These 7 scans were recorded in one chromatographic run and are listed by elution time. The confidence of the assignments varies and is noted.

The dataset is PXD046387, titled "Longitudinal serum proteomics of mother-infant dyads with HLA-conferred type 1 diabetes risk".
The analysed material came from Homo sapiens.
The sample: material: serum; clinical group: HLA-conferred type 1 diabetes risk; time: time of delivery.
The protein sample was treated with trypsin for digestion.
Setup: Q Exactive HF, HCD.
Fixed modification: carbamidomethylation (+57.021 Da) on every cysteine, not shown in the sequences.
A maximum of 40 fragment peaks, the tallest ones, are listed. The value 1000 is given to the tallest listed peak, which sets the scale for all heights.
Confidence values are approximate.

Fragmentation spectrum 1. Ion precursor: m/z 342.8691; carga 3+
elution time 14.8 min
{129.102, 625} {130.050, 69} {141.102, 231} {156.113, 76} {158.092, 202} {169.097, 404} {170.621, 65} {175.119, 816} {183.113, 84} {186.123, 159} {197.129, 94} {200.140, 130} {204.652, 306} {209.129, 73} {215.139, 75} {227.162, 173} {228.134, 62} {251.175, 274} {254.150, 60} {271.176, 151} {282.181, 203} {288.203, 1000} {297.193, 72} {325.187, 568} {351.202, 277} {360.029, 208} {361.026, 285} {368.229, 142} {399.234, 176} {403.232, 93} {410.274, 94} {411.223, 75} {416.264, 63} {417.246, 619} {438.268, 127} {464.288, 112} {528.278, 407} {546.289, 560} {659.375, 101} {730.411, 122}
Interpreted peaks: nothing assigned
Candidate peptides: none found
Precursor neutral mass: 1025.585 Da

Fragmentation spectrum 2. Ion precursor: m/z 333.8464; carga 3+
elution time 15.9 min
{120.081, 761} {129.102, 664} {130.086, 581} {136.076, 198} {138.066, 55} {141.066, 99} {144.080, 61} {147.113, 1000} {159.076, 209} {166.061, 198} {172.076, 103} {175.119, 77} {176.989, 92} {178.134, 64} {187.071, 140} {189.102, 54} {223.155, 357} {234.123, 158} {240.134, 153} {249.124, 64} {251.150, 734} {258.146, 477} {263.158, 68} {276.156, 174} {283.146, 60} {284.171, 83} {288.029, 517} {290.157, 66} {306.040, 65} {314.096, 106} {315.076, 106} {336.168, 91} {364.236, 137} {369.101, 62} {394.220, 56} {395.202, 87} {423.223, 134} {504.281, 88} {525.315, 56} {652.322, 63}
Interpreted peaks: 147.113: y1, 120.081: immonium F, 251.150: b2, 129.102: y1-H2O, 130.086: y1-NH3, 258.146: y2-H2O, 223.155: a2, 276.156: y2, 240.134: int IGS[-18.0106], 364.236: b3, 423.223: y3
Candidate peptides: {"IHIGS[-18.0106]SFEK": "toss-up, 45%", "IHIGSS[-18.0106]FEK": "toss-up, 45%"}
Positional isomers that this scan does not fully resolve.
Source protein: Carboxypeptidase B2 (CPB2, Q96IY4)
Precursor neutral mass: 998.517 Da

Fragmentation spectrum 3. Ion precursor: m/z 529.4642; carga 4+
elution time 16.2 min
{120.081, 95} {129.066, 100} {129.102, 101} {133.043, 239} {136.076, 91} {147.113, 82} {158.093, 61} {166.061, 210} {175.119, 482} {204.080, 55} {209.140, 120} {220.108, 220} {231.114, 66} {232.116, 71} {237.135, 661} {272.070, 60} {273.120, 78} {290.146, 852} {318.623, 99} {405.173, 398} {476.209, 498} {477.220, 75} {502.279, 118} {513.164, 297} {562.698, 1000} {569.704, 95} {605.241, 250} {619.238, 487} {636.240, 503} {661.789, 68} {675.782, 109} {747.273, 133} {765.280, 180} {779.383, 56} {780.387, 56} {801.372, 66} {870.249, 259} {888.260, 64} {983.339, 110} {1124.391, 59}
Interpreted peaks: 562.698: b9(2+), 290.146: y2, 237.135: b2, 636.240: y5, 476.209: y4, 619.238: b10(2+), 175.119: y1, 405.173: y3, 133.043: immonium C(cam), 765.280: y6, 747.273: y6-H2O, 209.140: a2, 675.782: b11(2+), 318.623: y5(2+), 273.120: y2-NH3, 158.093: y1-NH3, 1124.391: b9
Candidate peptides: {"VHT[+27.9949]ECCHGDLLECADDR": "likely, 75%", "[+27.9949]-VHTECCHGDLLECADDR": "long shot, 5%"}
Positional isomers that this scan does not fully resolve.
Source protein: Albumin (ALB, P02768)
Precursor neutral mass: 2113.828 Da

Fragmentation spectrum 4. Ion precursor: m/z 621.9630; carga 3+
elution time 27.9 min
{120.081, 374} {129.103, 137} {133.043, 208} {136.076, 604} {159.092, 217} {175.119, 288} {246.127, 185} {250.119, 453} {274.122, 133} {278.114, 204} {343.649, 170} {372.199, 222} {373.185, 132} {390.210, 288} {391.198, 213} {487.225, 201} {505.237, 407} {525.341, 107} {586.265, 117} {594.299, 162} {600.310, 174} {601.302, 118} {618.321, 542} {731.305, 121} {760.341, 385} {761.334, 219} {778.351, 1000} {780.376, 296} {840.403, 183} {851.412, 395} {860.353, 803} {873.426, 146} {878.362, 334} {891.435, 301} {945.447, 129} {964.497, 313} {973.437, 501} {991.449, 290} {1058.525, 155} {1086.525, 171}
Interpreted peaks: 778.351: y6, 860.353: b7, 136.076: immonium Y, 618.321: y5, 973.437: b8, 505.237: y4, 760.341: y6-H2O, 891.435: y7, 175.119: y1, 390.210: y3, 372.199: y3-H2O, 133.043: immonium C(cam), 487.225: b8(2+), 246.127: int LC-CO, 600.310: y5-H2O, 1086.525: b9, 1058.525: a9, 873.426: y7-H2O, 274.122: int LC, 373.185: y3-NH3, 945.447: a8, 731.305: b6
Candidate peptides: {"AD[-18.0106]RDQYELLCLDNTR": "long shot, 35%", "ADRD[-18.0106]QYELLCLDNTR": "long shot, 35%", "ADRDQYE[-18.0106]LLCLDNTR": "long shot, 15%"}
Positional isomers that this scan does not fully resolve.
Source protein: Serotransferrin (TF, P02787)
Precursor neutral mass: 1862.867 Da

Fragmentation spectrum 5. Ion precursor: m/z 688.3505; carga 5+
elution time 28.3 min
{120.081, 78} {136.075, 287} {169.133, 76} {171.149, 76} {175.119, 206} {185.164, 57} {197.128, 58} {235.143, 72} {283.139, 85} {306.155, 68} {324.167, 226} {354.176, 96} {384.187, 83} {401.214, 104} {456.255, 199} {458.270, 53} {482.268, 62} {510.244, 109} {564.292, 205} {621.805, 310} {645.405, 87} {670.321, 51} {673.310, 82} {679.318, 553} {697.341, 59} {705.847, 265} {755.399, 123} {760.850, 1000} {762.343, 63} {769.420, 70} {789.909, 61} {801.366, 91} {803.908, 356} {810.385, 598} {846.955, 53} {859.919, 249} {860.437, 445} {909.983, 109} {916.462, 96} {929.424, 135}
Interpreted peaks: nothing assigned
Candidate peptides: unknown
Precursor neutral mass: 3436.716 Da

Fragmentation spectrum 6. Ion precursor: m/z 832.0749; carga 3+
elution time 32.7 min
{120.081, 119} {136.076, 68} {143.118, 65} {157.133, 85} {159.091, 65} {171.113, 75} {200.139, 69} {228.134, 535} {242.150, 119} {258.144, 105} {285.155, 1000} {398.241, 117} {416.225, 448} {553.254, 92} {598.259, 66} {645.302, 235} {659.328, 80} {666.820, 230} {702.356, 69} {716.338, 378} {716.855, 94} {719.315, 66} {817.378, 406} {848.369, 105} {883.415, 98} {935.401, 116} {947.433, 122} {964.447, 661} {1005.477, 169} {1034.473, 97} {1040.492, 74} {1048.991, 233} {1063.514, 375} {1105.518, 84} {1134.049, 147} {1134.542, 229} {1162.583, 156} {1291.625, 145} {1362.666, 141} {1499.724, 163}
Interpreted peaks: 285.155: b3, 964.447: y9, 228.134: b2, 416.225: y4, 817.378: y8, 716.338: y7, 1063.514: y10, 1048.991: y19(2+), 666.820: b12(2+), 1134.542: y21(2+)+i, 1005.477: y18(2+), 1499.724: y14, 1162.583: y11, 1134.049: y21(2+), 1291.625: y12, 1362.666: y13, 120.081: immonium F, 398.241: b4, 258.144: int GIS, 883.415: y16(2+), 171.113: int LG, 200.139: a2, 143.118: int LG-CO
Candidate peptides: {"[+43.0058]-ALGISPFHEHAEVVFTANDSGPR": "very likely, 85%"}
Calculated monoisotopic mass: 2493.2037 Da
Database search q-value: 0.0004
Source protein: Transthyretin (TTR, P02766)
Precursor neutral mass: 2493.203 Da

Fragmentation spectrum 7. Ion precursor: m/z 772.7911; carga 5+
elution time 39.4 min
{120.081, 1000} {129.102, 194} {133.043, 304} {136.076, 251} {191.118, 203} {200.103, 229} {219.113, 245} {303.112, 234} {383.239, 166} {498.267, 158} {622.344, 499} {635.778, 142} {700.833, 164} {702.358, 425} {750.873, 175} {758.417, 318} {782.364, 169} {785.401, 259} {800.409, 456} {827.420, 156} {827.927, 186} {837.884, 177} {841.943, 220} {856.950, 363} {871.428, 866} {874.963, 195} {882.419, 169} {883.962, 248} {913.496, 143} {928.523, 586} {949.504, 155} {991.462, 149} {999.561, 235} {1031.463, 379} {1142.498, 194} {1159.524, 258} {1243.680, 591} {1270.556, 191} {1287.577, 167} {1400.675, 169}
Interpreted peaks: 120.081: immonium F, 871.428: y7, 1031.463: y8, 133.043: immonium C(cam), 1159.524: y9, 136.076: immonium Y, 883.962: b14(2+), 219.113: int AF, 200.103: int AQ, 191.118: int AF-CO, 874.963: b14-H2O(2+), 129.102: y1-H2O, 1142.498: y9-NH3, 1270.556: y10-NH3, 827.927: b13(2+)+i, 837.884: y13-NH3(2+), 782.364: y12(2+), 1287.577: y10, 383.239: y3, 700.833: y11(2+), 498.267: y4, 827.420: b13(2+), 635.778: y10-NH3(2+)
Candidate peptides: {"FK[+162.0528]DLGEENFKALVLIAFAQYLQQCPFEDHVK": "long shot, 30%", "FKDLGEENFK[+162.0528]ALVLIAFAQYLQQCPFEDHVK": "long shot, 5%"}
Positional isomers that this scan does not fully resolve.
Precursor neutral mass: 3858.919 Da